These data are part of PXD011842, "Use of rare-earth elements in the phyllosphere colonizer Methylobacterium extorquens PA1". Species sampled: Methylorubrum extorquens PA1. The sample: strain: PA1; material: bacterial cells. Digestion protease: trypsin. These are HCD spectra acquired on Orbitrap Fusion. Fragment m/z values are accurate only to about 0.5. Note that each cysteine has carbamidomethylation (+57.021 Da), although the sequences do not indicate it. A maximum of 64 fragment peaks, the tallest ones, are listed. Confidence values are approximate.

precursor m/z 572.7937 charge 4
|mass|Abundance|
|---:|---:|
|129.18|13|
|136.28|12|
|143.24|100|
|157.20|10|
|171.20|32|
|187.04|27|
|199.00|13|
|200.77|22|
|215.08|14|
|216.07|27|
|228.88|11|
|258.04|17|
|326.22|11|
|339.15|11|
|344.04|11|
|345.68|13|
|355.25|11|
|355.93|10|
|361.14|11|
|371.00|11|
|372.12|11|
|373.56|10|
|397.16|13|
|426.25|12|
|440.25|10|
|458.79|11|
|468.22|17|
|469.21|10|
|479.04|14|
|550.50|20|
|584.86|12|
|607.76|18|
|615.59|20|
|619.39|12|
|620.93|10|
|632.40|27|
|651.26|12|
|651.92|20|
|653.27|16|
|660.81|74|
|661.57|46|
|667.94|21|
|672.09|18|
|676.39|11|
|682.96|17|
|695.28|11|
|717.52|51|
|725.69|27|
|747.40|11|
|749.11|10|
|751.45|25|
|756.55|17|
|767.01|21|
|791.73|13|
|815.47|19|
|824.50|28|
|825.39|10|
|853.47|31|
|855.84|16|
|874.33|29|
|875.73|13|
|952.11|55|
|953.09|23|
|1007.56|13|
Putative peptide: GLSQGVVDVLGSDHAPHTLEEK
P(correct): 99%
Modifications: none; Elemental formula: C98H158N28O35; Theoretical neutral mass: 2287.1444 Da; Cleavages seen: 10 of 21; Measured neutral mass: 2287.146 Da; Stretches of unproven order: G1-L2, S3-Q4, G5-V6, D8-V9, S12-H14, P16-H17, T18-K22
Peaks accounted for: 143.24 a2 | 171.20 b2 | 426.25 b5-NH3 | 619.39 y5 | 632.40 y11++ | 660.81 y12++ | 682.96 b14++ | 717.52 y13++ | 756.55 y6 or b8 | 767.01 y14++ or b16++ | 824.50 y15++ | 853.47 y7 | 874.33 y16++ | 952.11 y18++